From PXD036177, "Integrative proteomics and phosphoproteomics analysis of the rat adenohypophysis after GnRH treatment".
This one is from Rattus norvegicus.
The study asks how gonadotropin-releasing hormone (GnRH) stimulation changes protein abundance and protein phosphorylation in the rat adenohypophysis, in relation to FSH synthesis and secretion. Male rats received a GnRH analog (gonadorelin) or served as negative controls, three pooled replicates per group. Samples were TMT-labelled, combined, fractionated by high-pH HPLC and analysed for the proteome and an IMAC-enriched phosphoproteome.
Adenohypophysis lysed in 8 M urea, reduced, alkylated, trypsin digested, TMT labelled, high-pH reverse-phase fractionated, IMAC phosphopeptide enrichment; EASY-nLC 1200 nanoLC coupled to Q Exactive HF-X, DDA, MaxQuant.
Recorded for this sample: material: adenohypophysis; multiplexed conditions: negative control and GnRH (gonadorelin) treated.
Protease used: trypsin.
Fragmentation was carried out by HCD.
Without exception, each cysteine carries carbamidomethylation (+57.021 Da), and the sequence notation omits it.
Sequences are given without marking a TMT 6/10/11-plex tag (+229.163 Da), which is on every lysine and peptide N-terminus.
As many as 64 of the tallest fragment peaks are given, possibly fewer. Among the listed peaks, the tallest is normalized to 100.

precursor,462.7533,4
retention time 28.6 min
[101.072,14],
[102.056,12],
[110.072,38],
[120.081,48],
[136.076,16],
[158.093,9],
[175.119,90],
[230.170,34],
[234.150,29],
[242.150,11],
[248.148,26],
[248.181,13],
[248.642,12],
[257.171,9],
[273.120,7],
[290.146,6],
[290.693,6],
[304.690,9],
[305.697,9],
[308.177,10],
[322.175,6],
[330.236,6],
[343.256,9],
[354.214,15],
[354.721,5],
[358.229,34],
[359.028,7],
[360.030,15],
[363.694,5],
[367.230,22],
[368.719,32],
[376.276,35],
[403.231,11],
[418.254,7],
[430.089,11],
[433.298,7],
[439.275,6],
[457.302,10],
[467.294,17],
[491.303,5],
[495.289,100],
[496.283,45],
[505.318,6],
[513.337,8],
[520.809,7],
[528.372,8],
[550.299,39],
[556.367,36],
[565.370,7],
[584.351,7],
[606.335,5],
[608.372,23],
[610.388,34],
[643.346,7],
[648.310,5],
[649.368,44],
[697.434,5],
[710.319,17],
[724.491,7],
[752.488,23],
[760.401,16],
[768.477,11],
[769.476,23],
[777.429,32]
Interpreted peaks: 376.276 = y1; 513.337 = y2; 257.171 = y2++; 610.388 = y3; 305.697 = y3++; 367.230 = b1; 248.642 = b2++; 643.346 = b3; 322.175 = b3++; 363.694 = b4-H2O++; 102.056 = E immonium; 110.072 = H immonium; 120.081 = F immonium; 136.076 = Y immonium; 230.170 = cleaved tag
Top hit: HEFTYALM(+15.99)PHK
P(correct): 99%
Close rivals: none in contention
Precursor error: +1.9 ppm | Cleavages seen: 6 of 10 | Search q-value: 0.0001 | Source protein: Alpha-mannosidase 2C1 (Man2c1, P21139) | Taxon: Rattus norvegicus | Residues the ladder does not order: T4-M8
Probable second peptide in the scan: QHIQVFIDR [z=3] - 175.119 = y1; 290.146 = y2; 403.231 = y3; 495.289 = b2; 550.299 = y4; 608.372 = b3; 649.368 = y5; 777.429 = y6